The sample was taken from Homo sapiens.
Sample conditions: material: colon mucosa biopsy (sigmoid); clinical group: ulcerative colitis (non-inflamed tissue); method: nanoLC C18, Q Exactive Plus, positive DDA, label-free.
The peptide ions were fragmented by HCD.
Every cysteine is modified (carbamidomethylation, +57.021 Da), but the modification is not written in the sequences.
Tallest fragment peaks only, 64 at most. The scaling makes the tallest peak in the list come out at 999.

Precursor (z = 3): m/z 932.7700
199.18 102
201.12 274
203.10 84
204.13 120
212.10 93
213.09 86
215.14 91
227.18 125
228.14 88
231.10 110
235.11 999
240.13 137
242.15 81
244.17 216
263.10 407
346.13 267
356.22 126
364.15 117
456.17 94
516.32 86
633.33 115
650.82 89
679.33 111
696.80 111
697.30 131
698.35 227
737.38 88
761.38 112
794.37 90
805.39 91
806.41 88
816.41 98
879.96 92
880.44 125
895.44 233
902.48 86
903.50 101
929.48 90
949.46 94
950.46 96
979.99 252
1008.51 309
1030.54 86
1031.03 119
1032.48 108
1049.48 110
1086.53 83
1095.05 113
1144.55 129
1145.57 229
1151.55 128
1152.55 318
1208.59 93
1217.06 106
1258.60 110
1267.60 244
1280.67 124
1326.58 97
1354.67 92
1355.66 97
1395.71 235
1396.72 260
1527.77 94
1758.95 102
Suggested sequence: DFTEDQ[+0.9840]TAEFKEAFQLFDRTGDGK
Posterior probability: 65%
Lower-ranked matches: DFTEDQTAEFKEAFQ[+0.9840]LFDRTGDGK, probability 15%; DFTEDQTAEFKEAFQLFDRTGDGK as its M+1 isotope, probability 10%
Source protein: Myosin light polypeptide 6 (MYL6, P60660) | Protein positions: 3-26 | Taxon: Homo sapiens
Annotated peaks, assuming the first:
199.18 102 n/a
201.12 274 n/a
203.10 84 n/a
204.13 120 y_2
212.10 93 n/a
213.09 86 n/a
215.14 91 n/a
227.18 125 n/a
228.14 88 n/a
231.10 110 n/a
235.11 999 a_2
240.13 137 n/a
242.15 81 n/a
244.17 216 n/a
263.10 407 b_2
346.13 267 n/a
356.22 126 n/a
364.15 117 b_3
456.17 94 n/a
516.32 86 n/a
633.33 115 y_6
650.82 89 n/a
679.33 111 n/a
696.80 111 n/a
697.30 131 n/a
698.35 227 n/a
737.38 88 n/a
761.38 112 n/a
794.37 90 n/a
805.39 91 n/a
806.41 88 y_14++
816.41 98 n/a
879.96 92 n/a
880.44 125 n/a
895.44 233 y_8
902.48 86 n/a
903.50 101 n/a
929.48 90 n/a
949.46 94 n/a
950.46 96 n/a
979.99 252 y_17++
1008.51 309 y_9
1030.54 86 n/a
1031.03 119 n/a
1032.48 108 n/a
1049.48 110 n/a
1086.53 83 y_19-NH3++
1095.05 113 y_19++
1144.55 129 n/a
1145.57 229 n/a
1151.55 128 n/a
1152.55 318 y_20++
1208.59 93 n/a
1217.06 106 y_21++
1258.60 110 y_22-H2O++
1267.60 244 y_22++
1280.67 124 n/a
1326.58 97 n/a
1354.67 92 y_12
1355.66 97 y_12 iso1
1395.71 235 n/a
1396.72 260 n/a
1527.77 94 n/a
1758.95 102 n/a